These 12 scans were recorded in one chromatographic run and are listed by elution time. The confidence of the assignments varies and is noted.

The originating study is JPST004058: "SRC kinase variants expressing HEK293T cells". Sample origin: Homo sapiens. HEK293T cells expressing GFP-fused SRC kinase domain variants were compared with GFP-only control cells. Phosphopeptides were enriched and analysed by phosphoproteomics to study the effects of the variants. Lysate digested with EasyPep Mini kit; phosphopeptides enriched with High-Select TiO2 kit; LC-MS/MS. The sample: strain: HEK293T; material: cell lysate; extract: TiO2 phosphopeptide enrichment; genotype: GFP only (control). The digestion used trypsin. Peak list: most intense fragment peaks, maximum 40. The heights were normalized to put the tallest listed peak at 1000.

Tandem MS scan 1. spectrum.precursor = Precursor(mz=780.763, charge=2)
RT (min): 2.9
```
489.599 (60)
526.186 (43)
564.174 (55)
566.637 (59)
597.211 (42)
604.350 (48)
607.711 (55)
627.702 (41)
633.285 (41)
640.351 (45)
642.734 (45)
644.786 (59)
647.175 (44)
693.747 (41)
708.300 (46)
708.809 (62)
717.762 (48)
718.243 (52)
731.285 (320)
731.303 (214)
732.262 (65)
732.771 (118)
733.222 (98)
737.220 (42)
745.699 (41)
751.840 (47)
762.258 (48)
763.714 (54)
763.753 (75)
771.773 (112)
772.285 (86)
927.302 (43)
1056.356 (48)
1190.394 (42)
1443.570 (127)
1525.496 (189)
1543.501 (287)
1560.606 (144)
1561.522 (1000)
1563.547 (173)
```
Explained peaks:
ion	m/z
b5	733.222
b7	927.302
b8	1056.356
Possible peptides:
1) Y[Phospho]M[Oxidation]VENHGEDY[Phospho]K | 0.90
Mods: phosphorylation on Y1, oxidation on M2 and phosphorylation on Y10
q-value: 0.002
Protein's organism: Homo sapiens

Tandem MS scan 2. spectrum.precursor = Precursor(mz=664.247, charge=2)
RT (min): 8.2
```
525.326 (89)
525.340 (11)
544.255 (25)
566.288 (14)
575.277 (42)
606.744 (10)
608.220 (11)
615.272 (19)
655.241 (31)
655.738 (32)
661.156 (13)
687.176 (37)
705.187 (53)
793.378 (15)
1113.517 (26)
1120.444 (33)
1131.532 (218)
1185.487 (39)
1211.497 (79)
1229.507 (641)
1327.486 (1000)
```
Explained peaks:
ion	m/z
y4	525.326
y6	793.378
b6-H3PO4	705.187
precursor-H2O++	655.241
precursor-NH3++	655.738
precursor	1327.486
Possible peptides:
1) HDS[Phospho]DTS[Phospho]PPRR | 0.50
2) HDS[Phospho]DT[Phospho]SPPRR | 0.05

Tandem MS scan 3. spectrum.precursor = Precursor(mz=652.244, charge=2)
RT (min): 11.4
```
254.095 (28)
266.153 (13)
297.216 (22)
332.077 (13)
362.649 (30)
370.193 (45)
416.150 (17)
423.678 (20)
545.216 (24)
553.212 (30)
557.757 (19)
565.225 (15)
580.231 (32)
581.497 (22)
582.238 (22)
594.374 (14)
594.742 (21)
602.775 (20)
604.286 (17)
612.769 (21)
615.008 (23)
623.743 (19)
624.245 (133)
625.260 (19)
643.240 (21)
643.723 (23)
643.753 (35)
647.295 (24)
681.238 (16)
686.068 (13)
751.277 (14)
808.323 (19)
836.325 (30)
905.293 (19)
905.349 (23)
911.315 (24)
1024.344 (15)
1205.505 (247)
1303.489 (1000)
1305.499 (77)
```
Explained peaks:
ion	m/z
y4	553.212
y5	624.245
y7	836.325
y10++	623.743
b7	751.277
b8	911.315
y8-H3PO4	905.349
b9-H2O	1024.344
precursor-H2O++	643.240
precursor-NH3++	643.723
precursor	1303.489
Possible peptides:
1) GSRS[Phospho]PDAC[Carbamidomethyl]MDK | 0.80
2) GS[Phospho]RSPDAC[Carbamidomethyl]MDK | 0.10
Protein's organism: Homo sapiens

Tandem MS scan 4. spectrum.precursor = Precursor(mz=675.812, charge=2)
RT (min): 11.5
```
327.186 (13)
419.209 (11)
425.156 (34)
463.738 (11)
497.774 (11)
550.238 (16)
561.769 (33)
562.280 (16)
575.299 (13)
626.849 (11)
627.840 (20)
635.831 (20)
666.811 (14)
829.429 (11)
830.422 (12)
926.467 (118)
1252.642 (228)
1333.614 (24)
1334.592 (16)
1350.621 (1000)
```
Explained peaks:
ion	m/z
y8	829.429
y9	926.467
y9++	463.738
b3	425.156
precursor-H2O++	666.811
precursor	1350.621
Possible peptides:
1) SRT[Phospho]PPSAPSQSR | 0.35
2) S[Phospho]RTPPSAPSQSR | 0.25

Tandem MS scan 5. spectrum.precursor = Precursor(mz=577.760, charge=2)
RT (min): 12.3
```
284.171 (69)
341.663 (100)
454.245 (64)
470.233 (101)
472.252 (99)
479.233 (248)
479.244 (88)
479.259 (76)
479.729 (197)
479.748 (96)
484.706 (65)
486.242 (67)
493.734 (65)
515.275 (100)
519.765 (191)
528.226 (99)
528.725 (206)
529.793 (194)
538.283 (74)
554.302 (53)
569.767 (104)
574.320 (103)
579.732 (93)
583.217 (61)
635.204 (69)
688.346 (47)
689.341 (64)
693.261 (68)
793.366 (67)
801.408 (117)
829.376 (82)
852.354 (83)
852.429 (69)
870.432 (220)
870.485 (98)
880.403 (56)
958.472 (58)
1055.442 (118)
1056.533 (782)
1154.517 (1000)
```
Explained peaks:
ion	m/z
y2	284.171
y4	472.252
y7	801.408
y8++	484.706
y9	1055.442
y9++	528.226
y4-H2O	454.245
y8-H3PO4	870.432
y9-H3PO4++	479.233
Possible peptides:
1) VSS[Phospho]LDTSTHK | 0.85
2) VSSLDT[Phospho]STHK | 0.05
Mods: phosphorylation on S3
Protein's organism: Homo sapiens

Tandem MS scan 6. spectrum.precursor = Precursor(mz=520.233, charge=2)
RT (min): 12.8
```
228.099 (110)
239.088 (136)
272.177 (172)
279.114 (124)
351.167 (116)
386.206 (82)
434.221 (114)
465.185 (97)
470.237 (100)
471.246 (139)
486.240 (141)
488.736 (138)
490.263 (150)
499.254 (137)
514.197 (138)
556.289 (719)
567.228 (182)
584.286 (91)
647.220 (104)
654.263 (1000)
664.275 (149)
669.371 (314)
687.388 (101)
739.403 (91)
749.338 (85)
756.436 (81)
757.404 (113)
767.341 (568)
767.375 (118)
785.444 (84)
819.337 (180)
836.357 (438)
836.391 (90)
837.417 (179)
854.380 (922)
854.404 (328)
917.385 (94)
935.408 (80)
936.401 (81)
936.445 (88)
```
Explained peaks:
ion	m/z
y4	567.228
y5	654.263
y6	767.341
y7	854.380
b4	386.206
y5-H3PO4	556.289
y6-H3PO4	669.371
y6-H2O	749.338
b8-H3PO4	767.375
precursor-H3PO4++	471.246
Possible peptides:
1) NASLSQS[Phospho]PR | 0.95
Mods: phosphorylation on S7
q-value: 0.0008
Protein's organism: Homo sapiens

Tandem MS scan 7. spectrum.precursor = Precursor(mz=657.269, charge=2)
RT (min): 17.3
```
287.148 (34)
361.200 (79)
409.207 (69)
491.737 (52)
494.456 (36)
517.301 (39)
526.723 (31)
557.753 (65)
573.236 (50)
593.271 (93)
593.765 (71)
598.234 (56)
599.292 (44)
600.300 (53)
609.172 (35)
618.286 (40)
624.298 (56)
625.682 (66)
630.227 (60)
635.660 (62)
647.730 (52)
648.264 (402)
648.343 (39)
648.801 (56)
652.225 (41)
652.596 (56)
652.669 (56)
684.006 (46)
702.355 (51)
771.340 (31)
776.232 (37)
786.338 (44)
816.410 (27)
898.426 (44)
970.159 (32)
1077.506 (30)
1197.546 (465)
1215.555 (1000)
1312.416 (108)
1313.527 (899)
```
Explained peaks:
ion	m/z
y2	361.200
y3	517.301
precursor-H2O++	648.264
precursor	1313.527
Possible peptides:
1) ESSNPS[Phospho]DRWR | 0.25
2) ESS[Phospho]NPSDRWR | 0.20
3) ES[Phospho]SNPSDRWR | 0.15

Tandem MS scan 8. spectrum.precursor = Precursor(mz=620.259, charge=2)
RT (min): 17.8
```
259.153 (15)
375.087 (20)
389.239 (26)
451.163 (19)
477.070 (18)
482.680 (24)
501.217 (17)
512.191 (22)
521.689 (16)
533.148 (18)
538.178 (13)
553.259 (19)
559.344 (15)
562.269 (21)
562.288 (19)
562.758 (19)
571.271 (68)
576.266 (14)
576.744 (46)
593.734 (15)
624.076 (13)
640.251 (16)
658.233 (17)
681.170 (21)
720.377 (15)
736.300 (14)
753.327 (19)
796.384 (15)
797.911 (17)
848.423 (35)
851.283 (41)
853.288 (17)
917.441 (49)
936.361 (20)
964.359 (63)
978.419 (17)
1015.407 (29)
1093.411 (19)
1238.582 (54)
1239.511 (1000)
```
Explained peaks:
ion	m/z
y3	389.239
y5	559.344
y7	848.423
y8	1015.407
y9++	576.744
b5	681.170
b7	851.283
b8	964.359
b8++	482.680
b9	1093.411
y8-H3PO4	917.441
a8	936.361
precursor-H3PO4++	571.271
precursor	1239.511
Possible peptides:
1) SHS[Phospho]EC[Carbamidomethyl]GIIEK | 0.95
Mods: phosphorylation on S3 and carbamidomethylation on C5
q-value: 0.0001
Protein's organism: Homo sapiens

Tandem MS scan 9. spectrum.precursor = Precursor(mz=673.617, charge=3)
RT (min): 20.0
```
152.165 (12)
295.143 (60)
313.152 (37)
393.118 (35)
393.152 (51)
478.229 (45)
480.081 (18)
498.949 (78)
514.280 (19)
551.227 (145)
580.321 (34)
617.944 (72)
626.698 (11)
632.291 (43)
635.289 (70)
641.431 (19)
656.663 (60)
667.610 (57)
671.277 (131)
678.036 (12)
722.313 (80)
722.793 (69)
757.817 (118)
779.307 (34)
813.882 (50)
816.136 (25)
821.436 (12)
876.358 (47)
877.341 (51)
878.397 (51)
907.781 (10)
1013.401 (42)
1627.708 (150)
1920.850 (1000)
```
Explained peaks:
ion	m/z
y6	779.307
y7	876.358
y8	1013.401
y12++	671.277
b3	393.118
b3-H3PO4	295.143
precursor-H2O+++	667.610
Possible peptides:
1) S[Phospho]PQLATPGSSHPGEEEC[Carbamidomethyl]R | 0.60
2) SPQLAT[Phospho]PGSSHPGEEEC[Carbamidomethyl]R | 0.30
Protein's organism: Homo sapiens

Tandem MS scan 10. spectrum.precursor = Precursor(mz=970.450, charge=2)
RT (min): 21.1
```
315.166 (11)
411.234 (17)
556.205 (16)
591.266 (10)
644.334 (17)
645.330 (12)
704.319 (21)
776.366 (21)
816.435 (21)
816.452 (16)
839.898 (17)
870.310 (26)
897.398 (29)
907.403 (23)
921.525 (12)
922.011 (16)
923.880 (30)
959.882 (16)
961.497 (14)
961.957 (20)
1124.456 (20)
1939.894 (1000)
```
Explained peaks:
ion	m/z
y7	816.452
b6	644.334
b10	1124.456
b15++	839.898
b16++	897.398
y10-H2O++	591.266
y12-NH3++	704.319
b4-H2O	411.234
precursor-NH3++	961.957
precursor	1939.894
Possible peptides:
1) VETVSQPSES[Phospho]PKDTIDK | 0.70
2) VETVSQPS[Phospho]ESPKDTIDK | 0.20
Protein's organism: Homo sapiens

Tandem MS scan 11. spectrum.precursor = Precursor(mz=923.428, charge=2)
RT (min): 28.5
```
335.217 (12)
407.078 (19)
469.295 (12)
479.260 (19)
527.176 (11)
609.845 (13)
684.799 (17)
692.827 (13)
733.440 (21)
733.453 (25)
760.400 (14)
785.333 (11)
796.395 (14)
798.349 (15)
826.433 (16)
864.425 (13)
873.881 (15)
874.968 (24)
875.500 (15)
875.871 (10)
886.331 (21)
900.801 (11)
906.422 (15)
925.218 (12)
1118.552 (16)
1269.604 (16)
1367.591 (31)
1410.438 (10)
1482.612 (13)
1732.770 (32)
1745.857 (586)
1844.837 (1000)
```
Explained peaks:
ion	m/z
y7	785.333
y12	1367.591
y13	1482.612
y14++	798.349
y15	1732.770
b4	479.260
b10	1118.552
y12-H3PO4	1269.604
y13-H3PO4++	692.827
Possible peptides:
1) IHIDPEIQDGS[Phospho]PTTSR | 0.50
2) IHIDPEIQDGSPTTS[Phospho]R | 0.20
3) IHIDPEIQDGSPTT[Phospho]SR | 0.10
4) IHIDPEIQDGSPT[Phospho]TSR | 0.10
Protein's organism: Homo sapiens

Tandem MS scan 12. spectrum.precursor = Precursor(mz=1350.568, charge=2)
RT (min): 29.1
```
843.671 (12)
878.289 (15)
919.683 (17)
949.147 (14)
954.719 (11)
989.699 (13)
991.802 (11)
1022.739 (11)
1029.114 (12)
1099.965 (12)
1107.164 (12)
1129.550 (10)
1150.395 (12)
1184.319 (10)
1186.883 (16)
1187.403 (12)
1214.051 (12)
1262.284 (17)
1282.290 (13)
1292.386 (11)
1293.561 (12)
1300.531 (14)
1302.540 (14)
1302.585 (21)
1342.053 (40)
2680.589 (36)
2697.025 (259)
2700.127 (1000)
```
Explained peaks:
ion	m/z
y10	1129.550
y19++	1099.965
precursor-NH3++	1342.053
precursor	2700.127
Possible peptides:
1) QSATNLESEEDS[Phospho]EAPVDSTLNNNR | 0.25
2) QSATNLES[Phospho]EEDSEAPVDSTLNNNR | 0.20
3) QS[Phospho]ATNLESEEDSEAPVDSTLNNNR | 0.05